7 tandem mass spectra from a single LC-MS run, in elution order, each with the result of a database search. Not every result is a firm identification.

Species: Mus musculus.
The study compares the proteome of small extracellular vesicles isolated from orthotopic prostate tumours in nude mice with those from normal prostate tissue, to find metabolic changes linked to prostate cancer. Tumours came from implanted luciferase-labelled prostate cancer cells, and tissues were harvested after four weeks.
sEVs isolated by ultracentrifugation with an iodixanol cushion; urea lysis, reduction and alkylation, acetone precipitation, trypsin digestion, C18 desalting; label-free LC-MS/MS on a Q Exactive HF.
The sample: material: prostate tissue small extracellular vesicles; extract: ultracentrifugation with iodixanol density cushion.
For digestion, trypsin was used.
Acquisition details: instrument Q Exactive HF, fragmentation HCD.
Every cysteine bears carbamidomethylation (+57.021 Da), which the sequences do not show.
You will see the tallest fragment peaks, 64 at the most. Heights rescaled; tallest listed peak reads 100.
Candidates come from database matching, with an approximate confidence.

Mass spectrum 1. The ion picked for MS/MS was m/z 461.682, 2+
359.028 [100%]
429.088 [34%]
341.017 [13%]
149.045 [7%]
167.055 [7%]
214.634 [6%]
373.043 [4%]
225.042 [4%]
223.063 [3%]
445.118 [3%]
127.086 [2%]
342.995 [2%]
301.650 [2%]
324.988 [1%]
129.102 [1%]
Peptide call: EENDACGK
Match confidence: 50%
Runners-up: something unlisted (50%)
Peak labels:
359.028 [100%] = unassigned
429.088 [34%] = unassigned
341.017 [13%] = unassigned
149.045 [7%] = unassigned
167.055 [7%] = unassigned
214.634 [6%] = unassigned
373.043 [4%] = unassigned
225.042 [4%] = unassigned
223.063 [3%] = unassigned
445.118 [3%] = unassigned
127.086 [2%] = unassigned
342.995 [2%] = unassigned
301.650 [2%] = unassigned
324.988 [1%] = unassigned
129.102 [1%] = y1-18

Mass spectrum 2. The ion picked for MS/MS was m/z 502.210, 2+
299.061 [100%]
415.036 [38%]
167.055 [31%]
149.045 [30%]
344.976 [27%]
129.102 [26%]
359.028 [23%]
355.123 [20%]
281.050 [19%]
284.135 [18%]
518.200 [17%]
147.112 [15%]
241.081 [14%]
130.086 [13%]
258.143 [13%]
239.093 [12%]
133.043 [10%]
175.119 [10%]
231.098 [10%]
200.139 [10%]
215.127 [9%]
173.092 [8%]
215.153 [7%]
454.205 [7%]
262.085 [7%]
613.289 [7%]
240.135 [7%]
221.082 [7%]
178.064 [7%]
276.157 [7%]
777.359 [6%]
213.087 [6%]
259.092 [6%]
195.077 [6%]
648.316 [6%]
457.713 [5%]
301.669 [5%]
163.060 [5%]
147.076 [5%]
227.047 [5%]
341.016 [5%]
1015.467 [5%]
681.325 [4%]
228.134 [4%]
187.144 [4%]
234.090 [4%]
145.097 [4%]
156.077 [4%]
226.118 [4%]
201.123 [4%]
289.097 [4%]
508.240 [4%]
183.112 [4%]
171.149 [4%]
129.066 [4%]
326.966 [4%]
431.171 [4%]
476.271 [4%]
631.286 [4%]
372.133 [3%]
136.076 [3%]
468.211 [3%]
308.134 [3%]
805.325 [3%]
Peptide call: EENLSM(ox)HQ
Match confidence: 90%
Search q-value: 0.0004
Peak labels:
299.061 [100%] = unassigned
415.036 [38%] = unassigned
167.055 [31%] = unassigned
149.045 [30%] = unassigned
344.976 [27%] = unassigned
129.102 [26%] = unassigned
359.028 [23%] = unassigned
355.123 [20%] = b3-18
281.050 [19%] = unassigned
284.135 [18%] = y2
518.200 [17%] = y4
147.112 [15%] = unassigned
241.081 [14%] = b2-18
130.086 [13%] = unassigned
258.143 [13%] = unassigned
239.093 [12%] = unassigned
133.043 [10%] = unassigned
175.119 [10%] = unassigned
231.098 [10%] = a2
200.139 [10%] = unassigned
215.127 [9%] = unassigned
173.092 [8%] = unassigned
215.153 [7%] = unassigned
454.205 [7%] = y4-64
262.085 [7%] = unassigned
613.289 [7%] = unassigned
240.135 [7%] = unassigned
221.082 [7%] = unassigned
178.064 [7%] = unassigned
276.157 [7%] = unassigned
777.359 [6%] = unassigned
213.087 [6%] = unassigned
259.092 [6%] = b2
195.077 [6%] = unassigned
648.316 [6%] = unassigned
457.713 [5%] = unassigned
301.669 [5%] = unassigned
163.060 [5%] = unassigned
147.076 [5%] = y1
227.047 [5%] = unassigned
341.016 [5%] = unassigned
1015.467 [5%] = unassigned
681.325 [4%] = y6-64
228.134 [4%] = unassigned
187.144 [4%] = unassigned
234.090 [4%] = unassigned
145.097 [4%] = unassigned
156.077 [4%] = unassigned
226.118 [4%] = unassigned
201.123 [4%] = unassigned
289.097 [4%] = unassigned
508.240 [4%] = unassigned
183.112 [4%] = unassigned
171.149 [4%] = unassigned
129.066 [4%] = y1-18
326.966 [4%] = unassigned
431.171 [4%] = y3
476.271 [4%] = unassigned
631.286 [4%] = y5
372.133 [3%] = unassigned
136.076 [3%] = unassigned
468.211 [3%] = b4-18
308.134 [3%] = unassigned
805.325 [3%] = unassigned

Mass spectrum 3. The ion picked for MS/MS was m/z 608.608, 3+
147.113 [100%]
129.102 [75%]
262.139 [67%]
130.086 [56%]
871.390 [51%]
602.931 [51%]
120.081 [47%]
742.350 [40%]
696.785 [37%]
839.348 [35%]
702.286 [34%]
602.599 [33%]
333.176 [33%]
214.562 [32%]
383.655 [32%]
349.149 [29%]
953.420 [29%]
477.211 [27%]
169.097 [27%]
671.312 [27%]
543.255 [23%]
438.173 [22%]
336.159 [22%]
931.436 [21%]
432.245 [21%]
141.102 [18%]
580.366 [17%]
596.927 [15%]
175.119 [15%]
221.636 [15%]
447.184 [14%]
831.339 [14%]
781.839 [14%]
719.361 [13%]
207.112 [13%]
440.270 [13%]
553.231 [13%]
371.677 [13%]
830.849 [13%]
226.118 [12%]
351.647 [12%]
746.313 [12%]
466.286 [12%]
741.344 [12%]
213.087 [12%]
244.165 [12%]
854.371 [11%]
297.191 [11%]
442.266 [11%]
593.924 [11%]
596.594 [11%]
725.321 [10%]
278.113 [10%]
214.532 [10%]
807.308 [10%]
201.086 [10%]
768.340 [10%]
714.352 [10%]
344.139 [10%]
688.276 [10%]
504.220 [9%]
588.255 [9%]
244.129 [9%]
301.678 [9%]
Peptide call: QREEQAEPDGTEVADK, carrying a sodium ion in place of a proton (+21.982 Da) at an undetermined site
Match confidence: 90%
Peak labels:
147.113 [100%] = y1
129.102 [75%] = y1-18
262.139 [67%] = y2
130.086 [56%] = y1-17
871.390 [51%] = unassigned
602.931 [51%] = parent-17(3+)
120.081 [47%] = unassigned
742.350 [40%] = b6
696.785 [37%] = b12(2+)
839.348 [35%] = b15(2+)
702.286 [34%] = unassigned
602.599 [33%] = parent-18(3+)
333.176 [33%] = y3
214.562 [32%] = unassigned
383.655 [32%] = unassigned
349.149 [29%] = unassigned
953.420 [29%] = unassigned
477.211 [27%] = unassigned
169.097 [27%] = unassigned
671.312 [27%] = b5
543.255 [23%] = b4
438.173 [22%] = unassigned
336.159 [22%] = b5(2+)
931.436 [21%] = y9
432.245 [21%] = y4
141.102 [18%] = unassigned
580.366 [17%] = unassigned
596.927 [15%] = unassigned
175.119 [15%] = unassigned
221.636 [15%] = unassigned
447.184 [14%] = b7(2+)
831.339 [14%] = unassigned
781.839 [14%] = b14(2+)
719.361 [13%] = y7
207.112 [13%] = unassigned
440.270 [13%] = unassigned
553.231 [13%] = b9(2+)
371.677 [13%] = b6(2+)
830.849 [13%] = unassigned
226.118 [12%] = unassigned
351.647 [12%] = unassigned
746.313 [12%] = b13(2+)
466.286 [12%] = unassigned
741.344 [12%] = unassigned
213.087 [12%] = int PD
244.165 [12%] = unassigned
854.371 [11%] = unassigned
297.191 [11%] = unassigned
442.266 [11%] = unassigned
593.924 [11%] = unassigned
596.594 [11%] = unassigned
725.321 [10%] = b6-17
278.113 [10%] = unassigned
214.532 [10%] = unassigned
807.308 [10%] = unassigned
201.086 [10%] = unassigned
768.340 [10%] = unassigned
714.352 [10%] = a6
344.139 [10%] = unassigned
688.276 [10%] = b12-17(2+)
504.220 [9%] = unassigned
588.255 [9%] = unassigned
244.129 [9%] = y2-18
301.678 [9%] = unassigned

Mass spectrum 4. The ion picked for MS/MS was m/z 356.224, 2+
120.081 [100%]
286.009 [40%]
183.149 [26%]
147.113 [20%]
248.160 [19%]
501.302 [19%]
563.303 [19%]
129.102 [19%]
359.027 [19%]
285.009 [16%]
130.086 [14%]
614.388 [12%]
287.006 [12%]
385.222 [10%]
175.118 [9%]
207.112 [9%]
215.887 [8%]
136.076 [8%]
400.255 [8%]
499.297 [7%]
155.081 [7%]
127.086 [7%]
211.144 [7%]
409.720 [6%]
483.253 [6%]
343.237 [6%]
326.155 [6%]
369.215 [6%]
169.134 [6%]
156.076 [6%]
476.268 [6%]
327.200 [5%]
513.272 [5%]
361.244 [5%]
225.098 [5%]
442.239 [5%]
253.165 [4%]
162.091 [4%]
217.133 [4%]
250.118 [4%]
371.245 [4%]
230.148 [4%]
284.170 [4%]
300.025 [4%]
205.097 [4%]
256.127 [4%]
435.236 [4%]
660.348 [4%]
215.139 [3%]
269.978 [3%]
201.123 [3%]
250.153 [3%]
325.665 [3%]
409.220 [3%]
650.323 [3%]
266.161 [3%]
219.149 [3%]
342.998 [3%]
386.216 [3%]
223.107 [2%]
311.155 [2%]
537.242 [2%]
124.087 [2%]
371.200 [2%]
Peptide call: PLTGPVK
Match confidence: 98%
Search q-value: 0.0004
From protein: Sarcoplasmic/endoplasmic reticulum calcium ATPase 1 (Atp2a1, Q8R429)
Taxon: Mus musculus
Peak labels:
120.081 [100%] = unassigned
286.009 [40%] = unassigned
183.149 [26%] = a2
147.113 [20%] = y1
248.160 [19%] = unassigned
501.302 [19%] = y5
563.303 [19%] = unassigned
129.102 [19%] = y1-18
359.027 [19%] = unassigned
285.009 [16%] = unassigned
130.086 [14%] = y1-17
614.388 [12%] = y6
287.006 [12%] = unassigned
385.222 [10%] = unassigned
175.118 [9%] = unassigned
207.112 [9%] = unassigned
215.887 [8%] = unassigned
136.076 [8%] = unassigned
400.255 [8%] = y4
499.297 [7%] = unassigned
155.081 [7%] = unassigned
127.086 [7%] = unassigned
211.144 [7%] = b2
409.720 [6%] = unassigned
483.253 [6%] = unassigned
343.237 [6%] = y3
326.155 [6%] = unassigned
369.215 [6%] = b4
169.134 [6%] = unassigned
156.076 [6%] = unassigned
476.268 [6%] = unassigned
327.200 [5%] = unassigned
513.272 [5%] = unassigned
361.244 [5%] = unassigned
225.098 [5%] = unassigned
442.239 [5%] = unassigned
253.165 [4%] = unassigned
162.091 [4%] = unassigned
217.133 [4%] = unassigned
250.118 [4%] = unassigned
371.245 [4%] = unassigned
230.148 [4%] = unassigned
284.170 [4%] = unassigned
300.025 [4%] = unassigned
205.097 [4%] = unassigned
256.127 [4%] = int TGP
435.236 [4%] = unassigned
660.348 [4%] = unassigned
215.139 [3%] = unassigned
269.978 [3%] = unassigned
201.123 [3%] = unassigned
250.153 [3%] = unassigned
325.665 [3%] = unassigned
409.220 [3%] = unassigned
650.323 [3%] = unassigned
266.161 [3%] = unassigned
219.149 [3%] = unassigned
342.998 [3%] = unassigned
386.216 [3%] = unassigned
223.107 [2%] = unassigned
311.155 [2%] = unassigned
537.242 [2%] = unassigned
124.087 [2%] = unassigned
371.200 [2%] = unassigned

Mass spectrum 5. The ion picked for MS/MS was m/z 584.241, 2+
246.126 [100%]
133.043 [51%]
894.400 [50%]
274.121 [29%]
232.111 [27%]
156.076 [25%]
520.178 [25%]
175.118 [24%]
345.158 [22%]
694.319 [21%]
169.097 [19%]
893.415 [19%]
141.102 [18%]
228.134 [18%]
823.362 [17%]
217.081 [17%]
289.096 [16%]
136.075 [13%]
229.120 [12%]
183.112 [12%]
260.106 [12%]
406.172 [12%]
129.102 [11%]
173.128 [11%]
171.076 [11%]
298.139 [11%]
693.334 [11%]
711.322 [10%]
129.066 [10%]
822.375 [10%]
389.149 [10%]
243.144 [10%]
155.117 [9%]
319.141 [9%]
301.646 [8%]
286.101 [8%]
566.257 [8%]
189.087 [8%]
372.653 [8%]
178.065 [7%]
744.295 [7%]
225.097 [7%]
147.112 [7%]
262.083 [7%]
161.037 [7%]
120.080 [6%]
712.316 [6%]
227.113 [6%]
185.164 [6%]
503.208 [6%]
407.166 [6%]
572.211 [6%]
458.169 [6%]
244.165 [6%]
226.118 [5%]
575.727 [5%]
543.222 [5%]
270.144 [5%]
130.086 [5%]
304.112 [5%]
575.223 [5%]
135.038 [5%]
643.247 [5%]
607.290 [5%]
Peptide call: CVGEGSATCQV
Match confidence: 60%
Runners-up: something unlisted (40%)
Peak labels:
246.126 [100%] = unassigned
133.043 [51%] = a1
894.400 [50%] = unassigned
274.121 [29%] = unassigned
232.111 [27%] = a2
156.076 [25%] = unassigned
520.178 [25%] = unassigned
175.118 [24%] = unassigned
345.158 [22%] = unassigned
694.319 [21%] = unassigned
169.097 [19%] = unassigned
893.415 [19%] = unassigned
141.102 [18%] = unassigned
228.134 [18%] = y2-18
823.362 [17%] = unassigned
217.081 [17%] = unassigned
289.096 [16%] = unassigned
136.075 [13%] = unassigned
229.120 [12%] = y2-17
183.112 [12%] = unassigned
260.106 [12%] = b2
406.172 [12%] = y3
129.102 [11%] = unassigned
173.128 [11%] = unassigned
171.076 [11%] = unassigned
298.139 [11%] = unassigned
693.334 [11%] = unassigned
711.322 [10%] = unassigned
129.066 [10%] = unassigned
822.375 [10%] = unassigned
389.149 [10%] = y3-17
243.144 [10%] = unassigned
155.117 [9%] = unassigned
319.141 [9%] = unassigned
301.646 [8%] = unassigned
286.101 [8%] = unassigned
566.257 [8%] = unassigned
189.087 [8%] = unassigned
372.653 [8%] = unassigned
178.065 [7%] = unassigned
744.295 [7%] = b8-18
225.097 [7%] = unassigned
147.112 [7%] = unassigned
262.083 [7%] = unassigned
161.037 [7%] = unassigned
120.080 [6%] = unassigned
712.316 [6%] = unassigned
227.113 [6%] = unassigned
185.164 [6%] = unassigned
503.208 [6%] = unassigned
407.166 [6%] = unassigned
572.211 [6%] = b6-18
458.169 [6%] = unassigned
244.165 [6%] = unassigned
226.118 [5%] = unassigned
575.727 [5%] = parent-17(2+)
543.222 [5%] = unassigned
270.144 [5%] = unassigned
130.086 [5%] = unassigned
304.112 [5%] = unassigned
575.223 [5%] = unassigned
135.038 [5%] = unassigned
643.247 [5%] = b7-18
607.290 [5%] = unassigned

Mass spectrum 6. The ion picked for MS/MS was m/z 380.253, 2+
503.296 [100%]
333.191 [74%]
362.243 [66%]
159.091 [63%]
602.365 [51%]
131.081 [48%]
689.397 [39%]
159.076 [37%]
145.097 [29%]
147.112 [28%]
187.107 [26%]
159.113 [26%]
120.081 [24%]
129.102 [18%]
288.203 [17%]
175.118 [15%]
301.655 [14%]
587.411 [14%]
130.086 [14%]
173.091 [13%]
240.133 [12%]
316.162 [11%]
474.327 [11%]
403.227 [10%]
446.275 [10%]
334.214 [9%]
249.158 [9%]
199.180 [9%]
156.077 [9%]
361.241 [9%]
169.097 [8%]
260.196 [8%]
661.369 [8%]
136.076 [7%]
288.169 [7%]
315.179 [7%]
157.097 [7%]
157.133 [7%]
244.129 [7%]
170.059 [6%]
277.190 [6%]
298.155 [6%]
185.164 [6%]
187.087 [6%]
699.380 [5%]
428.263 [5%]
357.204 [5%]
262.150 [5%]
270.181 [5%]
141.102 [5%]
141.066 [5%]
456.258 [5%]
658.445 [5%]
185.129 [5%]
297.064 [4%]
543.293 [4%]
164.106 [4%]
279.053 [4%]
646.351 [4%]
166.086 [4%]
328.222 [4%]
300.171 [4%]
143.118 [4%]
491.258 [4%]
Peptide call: TAILTLK
Match confidence: 90%
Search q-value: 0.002
Peak labels:
503.296 [100%] = unassigned
333.191 [74%] = unassigned
362.243 [66%] = unassigned
159.091 [63%] = unassigned
602.365 [51%] = unassigned
131.081 [48%] = unassigned
689.397 [39%] = unassigned
159.076 [37%] = unassigned
145.097 [29%] = a2
147.112 [28%] = y1
187.107 [26%] = unassigned
159.113 [26%] = unassigned
120.081 [24%] = unassigned
129.102 [18%] = y1-18
288.203 [17%] = unassigned
175.118 [15%] = unassigned
301.655 [14%] = unassigned
587.411 [14%] = y5
130.086 [14%] = y1-17
173.091 [13%] = b2
240.133 [12%] = unassigned
316.162 [11%] = unassigned
474.327 [11%] = y4
403.227 [10%] = unassigned
446.275 [10%] = unassigned
334.214 [9%] = unassigned
249.158 [9%] = unassigned
199.180 [9%] = unassigned
156.077 [9%] = unassigned
361.241 [9%] = y3
169.097 [8%] = unassigned
260.196 [8%] = y2
661.369 [8%] = unassigned
136.076 [7%] = unassigned
288.169 [7%] = unassigned
315.179 [7%] = unassigned
157.097 [7%] = unassigned
157.133 [7%] = unassigned
244.129 [7%] = unassigned
170.059 [6%] = unassigned
277.190 [6%] = unassigned
298.155 [6%] = unassigned
185.164 [6%] = unassigned
187.087 [6%] = unassigned
699.380 [5%] = unassigned
428.263 [5%] = unassigned
357.204 [5%] = unassigned
262.150 [5%] = unassigned
270.181 [5%] = unassigned
141.102 [5%] = unassigned
141.066 [5%] = unassigned
456.258 [5%] = unassigned
658.445 [5%] = y6
185.129 [5%] = unassigned
297.064 [4%] = unassigned
543.293 [4%] = unassigned
164.106 [4%] = unassigned
279.053 [4%] = unassigned
646.351 [4%] = unassigned
166.086 [4%] = unassigned
328.222 [4%] = unassigned
300.171 [4%] = unassigned
143.118 [4%] = unassigned
491.258 [4%] = unassigned

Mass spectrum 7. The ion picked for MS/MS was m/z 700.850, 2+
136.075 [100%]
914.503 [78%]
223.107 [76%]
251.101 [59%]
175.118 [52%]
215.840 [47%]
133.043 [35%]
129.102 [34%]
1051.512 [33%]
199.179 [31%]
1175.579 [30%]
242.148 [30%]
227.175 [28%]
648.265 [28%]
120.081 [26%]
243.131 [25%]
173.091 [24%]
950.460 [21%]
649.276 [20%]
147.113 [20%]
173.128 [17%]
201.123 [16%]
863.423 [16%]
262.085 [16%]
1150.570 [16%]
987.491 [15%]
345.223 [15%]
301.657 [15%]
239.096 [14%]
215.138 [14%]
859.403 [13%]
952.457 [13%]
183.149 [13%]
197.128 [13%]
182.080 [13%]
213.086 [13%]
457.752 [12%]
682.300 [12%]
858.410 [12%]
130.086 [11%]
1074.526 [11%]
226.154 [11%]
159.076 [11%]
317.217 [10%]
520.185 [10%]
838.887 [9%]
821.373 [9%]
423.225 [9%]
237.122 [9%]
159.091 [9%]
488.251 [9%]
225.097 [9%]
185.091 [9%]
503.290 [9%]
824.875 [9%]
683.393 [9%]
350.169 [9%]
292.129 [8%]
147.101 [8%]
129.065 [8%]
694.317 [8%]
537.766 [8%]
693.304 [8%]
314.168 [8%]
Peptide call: SYVTSSQWSSIR
Match confidence: 60%
Runners-up: something unlisted (40%)
Peak labels:
136.075 [100%] = Imm-Y
914.503 [78%] = unassigned
223.107 [76%] = a2
251.101 [59%] = b2
175.118 [52%] = y1
215.840 [47%] = unassigned
133.043 [35%] = unassigned
129.102 [34%] = unassigned
1051.512 [33%] = y9
199.179 [31%] = unassigned
1175.579 [30%] = unassigned
242.148 [30%] = unassigned
227.175 [28%] = unassigned
648.265 [28%] = unassigned
120.081 [26%] = unassigned
243.131 [25%] = unassigned
173.091 [24%] = unassigned
950.460 [21%] = y8
649.276 [20%] = unassigned
147.113 [20%] = unassigned
173.128 [17%] = unassigned
201.123 [16%] = unassigned
863.423 [16%] = unassigned
262.085 [16%] = unassigned
1150.570 [16%] = y10
987.491 [15%] = unassigned
345.223 [15%] = unassigned
301.657 [15%] = unassigned
239.096 [14%] = unassigned
215.138 [14%] = unassigned
859.403 [13%] = unassigned
952.457 [13%] = unassigned
183.149 [13%] = unassigned
197.128 [13%] = unassigned
182.080 [13%] = unassigned
213.086 [13%] = unassigned
457.752 [12%] = unassigned
682.300 [12%] = unassigned
858.410 [12%] = unassigned
130.086 [11%] = unassigned
1074.526 [11%] = unassigned
226.154 [11%] = unassigned
159.076 [11%] = unassigned
317.217 [10%] = unassigned
520.185 [10%] = unassigned
838.887 [9%] = unassigned
821.373 [9%] = unassigned
423.225 [9%] = unassigned
237.122 [9%] = unassigned
159.091 [9%] = Imm-W
488.251 [9%] = unassigned
225.097 [9%] = unassigned
185.091 [9%] = unassigned
503.290 [9%] = unassigned
824.875 [9%] = unassigned
683.393 [9%] = unassigned
350.169 [9%] = b3
292.129 [8%] = unassigned
147.101 [8%] = unassigned
129.065 [8%] = unassigned
694.317 [8%] = unassigned
537.766 [8%] = unassigned
693.304 [8%] = unassigned
314.168 [8%] = unassigned